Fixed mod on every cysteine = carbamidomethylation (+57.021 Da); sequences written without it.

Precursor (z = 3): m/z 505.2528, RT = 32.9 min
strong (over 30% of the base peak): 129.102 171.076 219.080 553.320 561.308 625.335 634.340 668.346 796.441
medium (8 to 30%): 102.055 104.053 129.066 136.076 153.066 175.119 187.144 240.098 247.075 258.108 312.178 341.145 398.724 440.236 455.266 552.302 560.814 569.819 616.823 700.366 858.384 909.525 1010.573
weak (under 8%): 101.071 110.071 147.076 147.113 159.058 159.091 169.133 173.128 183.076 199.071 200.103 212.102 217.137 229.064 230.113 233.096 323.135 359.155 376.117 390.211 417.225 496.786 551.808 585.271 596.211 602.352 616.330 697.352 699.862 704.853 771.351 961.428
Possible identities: {"N[+0.9840]MEQTIKDLQHR": 0.99}
Chemical formula: C62H104N20O22S
Precursor error: +0.7 ppm
Matched intensity: 70%
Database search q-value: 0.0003
Precursor neutral mass: 1512.737 Da
Stretches of unproven order: none
Marked peaks: immonium Q at 101.071, immonium E at 102.055, immonium M at 104.053, immonium H at 110.071, y1 at 175.119, int. QT-H2O at 212.102, a2 at 219.080, b2-H2O at 229.064, int. QT at 230.113, int. EQ-H2O at 240.098, b2 at 247.075, int. EQ at 258.108, y2 at 312.178, int. EQT-H2O at 341.145, int. EQT at 359.155, b3 at 376.117, y6-NH3++ at 390.211, y6++ at 398.724, y3 at 440.236, y7++ at 455.266, y8-H2O++ at 496.786, y4 at 553.320, y9-H2O++ at 560.814, y9-NH3++ at 561.308, y9++ at 569.819, y10-H2O++ at 625.335, y10++ at 634.340, y5 at 668.346, y11++ at 699.862, y11++ 13C at 700.366, y6 at 796.441, y7 at 909.525, b8 at 961.428, y8 at 1010.573

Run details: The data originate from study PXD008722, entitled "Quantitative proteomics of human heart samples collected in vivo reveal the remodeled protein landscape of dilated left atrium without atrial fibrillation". Derived from Homo sapiens. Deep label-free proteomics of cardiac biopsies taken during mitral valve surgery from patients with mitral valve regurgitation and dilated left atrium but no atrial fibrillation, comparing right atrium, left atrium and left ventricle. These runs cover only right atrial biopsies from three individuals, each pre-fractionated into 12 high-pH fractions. Sample conditions: material: right atrium biopsy; clinical group: mitral valve regurgitation; fraction: 9. The protein sample was treated with trypsin for digestion. Instrument: Q Exactive; fragmentation: HCD.